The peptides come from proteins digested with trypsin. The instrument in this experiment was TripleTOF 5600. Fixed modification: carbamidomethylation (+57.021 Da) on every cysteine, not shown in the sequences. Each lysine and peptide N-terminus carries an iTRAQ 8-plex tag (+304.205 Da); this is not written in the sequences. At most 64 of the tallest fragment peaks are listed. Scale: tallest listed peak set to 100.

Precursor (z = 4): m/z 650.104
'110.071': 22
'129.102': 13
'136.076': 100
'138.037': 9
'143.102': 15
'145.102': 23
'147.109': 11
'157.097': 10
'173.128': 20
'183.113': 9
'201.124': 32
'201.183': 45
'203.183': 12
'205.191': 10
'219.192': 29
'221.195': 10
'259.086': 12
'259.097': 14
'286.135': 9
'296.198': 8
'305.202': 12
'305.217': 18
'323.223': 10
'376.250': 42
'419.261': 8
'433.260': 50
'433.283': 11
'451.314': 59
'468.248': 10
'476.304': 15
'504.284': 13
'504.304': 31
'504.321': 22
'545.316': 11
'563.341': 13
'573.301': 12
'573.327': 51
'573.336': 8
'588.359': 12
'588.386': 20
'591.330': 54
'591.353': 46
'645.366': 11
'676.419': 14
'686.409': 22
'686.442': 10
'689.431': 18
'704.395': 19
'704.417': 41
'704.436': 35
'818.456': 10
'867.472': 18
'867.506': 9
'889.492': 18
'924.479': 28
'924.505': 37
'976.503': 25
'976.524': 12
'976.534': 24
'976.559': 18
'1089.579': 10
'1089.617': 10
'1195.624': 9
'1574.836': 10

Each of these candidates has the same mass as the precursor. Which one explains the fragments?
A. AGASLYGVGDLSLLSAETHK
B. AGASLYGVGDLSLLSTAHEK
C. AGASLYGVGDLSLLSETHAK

It's A: AGASLYGVGDLSLLSAETHK. A count of matched b and y ions gives 16 for A, 13 for B and 13 for C.

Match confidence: very strong
Identified fragments:
451.31,y1
588.39,y2
689.43,y3
818.46,y4
889.49,y5
976.53,y6
1089.62,y7
545.32,y7++
645.37,y9++
1574.84,y12
376.25,b1
433.26,b2
504.30,b3
591.33,b4
704.42,b5
867.47,b6
924.51,b7
1195.62,b10
573.33,b4-H2O
686.41,b5-H2O
476.30,a3
563.34,a4
129.10,internal GV-CO
157.10,internal GV
173.13,internal SL-CO
183.11,internal SL-H2O
201.12,internal SL
110.07,Imm-H
136.08,Imm-Y